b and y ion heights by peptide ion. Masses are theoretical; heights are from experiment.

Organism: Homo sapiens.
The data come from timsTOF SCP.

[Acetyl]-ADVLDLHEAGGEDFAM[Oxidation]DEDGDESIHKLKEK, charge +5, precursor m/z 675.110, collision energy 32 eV
276.155: 31 (y2) / 328.150: 34 (b3) / 391.748: 48 (y6++) / 404.250: 39 (y3) / 441.234: 13 (b4) /
468.227: 34 (b8++) / 491.806: 40 (y8++) / 517.334: 57 (y4) / 556.261: 33 (b5) / 556.327: 57 (y9++) /
613.841: 47 (y10++) / 642.351: 62 (y11++) / 645.429: 49 (y5) / 699.865: 100 (y12++) / 764.386: 40 (y13++) /
782.488: 36 (y6) / 821.900: 57 (y14++) / 895.417: 68 (y15++) / 895.572: 11 (y7) / 930.936: 38 (y16++) /
982.604: 20 (y8) / 987.407: 27 (b18++) / 1004.470: 34 (y17++) / 1006.484: 6 (b9) / 1061.984: 58 (y18++) /
1063.505: 26 (b10) / 1111.647: 45 (y9) / 1120.527: 19 (b11) / 1126.505: 7 (y19++) / 1283.695: 45 (y11)

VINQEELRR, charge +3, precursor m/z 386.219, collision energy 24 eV
287.177: 30 (y4++) / 327.203: 42 (b3) / 351.698: 19 (y5++) / 415.728: 41 (y6++) / 444.304: 17 (y3) /
472.749: 100 (y7++) / 529.291: 33 (y8++) / 702.389: 17 (y5)

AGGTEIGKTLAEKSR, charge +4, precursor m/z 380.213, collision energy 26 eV
262.151: 48 (y2) / 352.208: 72 (y6++) / 390.246: 24 (y3) / 495.291: 81 (y9++) / 519.289: 100 (y4) /
590.326: 49 (y5) / 703.410: 93 (y6) / 804.457: 67 (y7) / 989.574: 51 (y9)

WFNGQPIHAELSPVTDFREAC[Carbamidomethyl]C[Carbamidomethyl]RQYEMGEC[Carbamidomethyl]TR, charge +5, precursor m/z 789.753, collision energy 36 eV
334.155: 33 (b2) / 436.197: 100 (y3) / 448.198: 67 (b3) / 523.208: 78 (y8++) / 526.259: 77 (b9++) /
622.261: 67 (y5) / 633.278: 25 (b5) / 647.322: 37 (b11++) / 665.287: 88 (y10++) / 730.331: 73 (b6) /
745.303: 49 (y11++) / 753.302: 22 (y6) / 860.837: 70 (y13++) / 882.344: 60 (y7) / 925.358: 57 (y14++) /
1148.561: 51 (b20++) / 1173.466: 37 (y9)

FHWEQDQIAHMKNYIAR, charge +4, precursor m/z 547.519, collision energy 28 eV
246.156: 41 (y2) / 285.135: 67 (b2) / 318.677: 29 (y5++) / 359.240: 18 (y3) / 382.724: 17 (y6++) /
422.175: 15 (b6++) / 448.245: 15 (y7++) / 471.214: 51 (b3) / 486.204: 17 (b7++) / 516.774: 32 (y8++) /
522.303: 53 (y4) / 552.293: 100 (y9++) / 600.257: 35 (b4) / 608.835: 23 (y10++) / 636.346: 25 (y5) /
646.794: 17 (b10++) / 672.864: 19 (y11++) / 712.314: 4 (b11++) / 728.315: 13 (b5) / 730.377: 30 (y12++) /
764.441: 28 (y6) / 776.362: 16 (b12++) / 794.407: 10 (y13++) / 833.383: 13 (b13++) / 843.342: 5 (b6) /
858.928: 9 (y14++) / 895.482: 39 (y7) / 971.401: 10 (b7) / 1032.541: 8 (y8) / 1103.578: 8 (y9) /
1216.662: 10 (y10)

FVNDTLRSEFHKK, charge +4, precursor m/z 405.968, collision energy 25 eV
247.144: 23 (b2) / 275.208: 53 (y2) / 280.171: 100 (y4++) / 412.267: 54 (y3) / 476.214: 47 (b4) /
522.801: 55 (y8++) / 559.335: 39 (y4) / 573.325: 47 (y9++) / 630.838: 100 (y10++) / 687.860: 62 (y11++) /
688.378: 71 (y5) / 775.410: 17 (y6) / 846.447: 18 (b7)

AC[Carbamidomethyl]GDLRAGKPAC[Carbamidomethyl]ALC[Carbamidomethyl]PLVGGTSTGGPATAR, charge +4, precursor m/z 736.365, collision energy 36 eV
232.075: 51 (b2) / 246.156: 32 (y2) / 258.150: 52 (y5++) / 286.661: 100 (y6++) / 347.204: 40 (y3) /
404.123: 62 (b4) / 418.241: 51 (y4) / 515.294: 98 (y5) / 549.280: 39 (b11++) / 572.315: 46 (y6) /
629.295: 39 (b12++) / 629.337: 54 (y7) / 664.814: 38 (b13++) / 671.360: 79 (y15++) / 673.309: 26 (b6) /
730.384: 43 (y8) / 744.346: 39 (b7) / 801.367: 38 (b8) / 801.371: 55 (b15++) / 817.416: 51 (y9) /
849.897: 38 (b16++) / 906.439: 46 (b17++) / 918.464: 8 (y10) / 929.462: 35 (b9) / 975.485: 39 (y11) /
1026.515: 27 (b10) / 1032.507: 54 (y12) / 1097.552: 21 (b11) / 1131.575: 32 (y13)

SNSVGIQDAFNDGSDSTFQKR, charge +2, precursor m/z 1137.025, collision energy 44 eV
289.114: 79 (b3) / 431.272: 100 (y3) / 445.204: 45 (b5) / 578.341: 62 (y4) / 679.389: 88 (y5) /
766.421: 81 (y6) / 801.374: 64 (b8) / 872.411: 72 (b9) / 881.448: 41 (y7) / 1025.501: 51 (y9) /
1140.528: 52 (y10) / 1401.639: 41 (y12)